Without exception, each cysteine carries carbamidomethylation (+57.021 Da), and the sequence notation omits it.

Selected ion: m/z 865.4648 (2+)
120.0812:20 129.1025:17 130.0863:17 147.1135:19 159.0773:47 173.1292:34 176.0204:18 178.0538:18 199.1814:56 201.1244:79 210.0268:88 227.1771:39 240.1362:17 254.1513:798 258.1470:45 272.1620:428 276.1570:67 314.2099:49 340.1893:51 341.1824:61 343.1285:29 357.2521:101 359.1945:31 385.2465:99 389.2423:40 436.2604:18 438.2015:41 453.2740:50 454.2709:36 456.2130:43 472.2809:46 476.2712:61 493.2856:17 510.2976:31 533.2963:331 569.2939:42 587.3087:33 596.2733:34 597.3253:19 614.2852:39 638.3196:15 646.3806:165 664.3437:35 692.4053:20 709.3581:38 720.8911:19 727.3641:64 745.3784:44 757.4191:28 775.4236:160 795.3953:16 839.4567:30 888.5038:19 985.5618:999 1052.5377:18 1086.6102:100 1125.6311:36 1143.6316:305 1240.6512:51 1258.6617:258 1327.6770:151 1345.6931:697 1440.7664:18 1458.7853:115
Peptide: ASLLSDGTPIEIGSIEK
Assignment confidence: firm
Not ruled out: none
Modified residues: none
Monoisotopic mass: 1728.9145 Da
Precursor mass error: +0.3 ppm
Share of listed intensity explained: 91%
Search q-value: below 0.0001
Ion assignments: 129.10 y1-H2O+ | 130.09 y1-NH3+ | 147.11 y1+ | 159.08 b2+ | 173.13 internal SL-CO | 199.18 internal LL-CO | 201.12 internal SL | 227.18 internal LL | 254.15 b3-H2O+ | 258.15 y2-H2O+ | 272.16 b3+ | 276.16 y2+ | 314.21 internal SLL | 340.19 internal PIE | 357.25 a4+ | 385.25 b4+ | 389.24 y3+ | 453.27 internal PIEI | 454.27 b5-H2O+ | 472.28 b5+ | 476.27 y4+ | 493.29 y9++ | 510.30 internal PIEIG | 533.30 y5+ | 569.29 b6-H2O+ | 587.31 b6+ | 597.33 internal PIEIGS | 646.38 y6+ | 664.34 y13-H2O++ | 720.89 y14-H2O++ | 727.36 b8-H2O+ | 745.38 b8+ | 757.42 y7-H2O+ | 775.42 y7+ | 888.50 y8+ | 985.56 y9+ | 1086.61 y10+ | 1125.63 y11-H2O+ | 1143.63 y11+ | 1240.65 y12-H2O+ | 1258.66 y12+ | 1327.68 y13-H2O+ | 1345.69 y13+ | 1440.77 y14-H2O+ | 1458.79 y14+

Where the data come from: Protease: trypsin. The spectra were recorded on Q Exactive.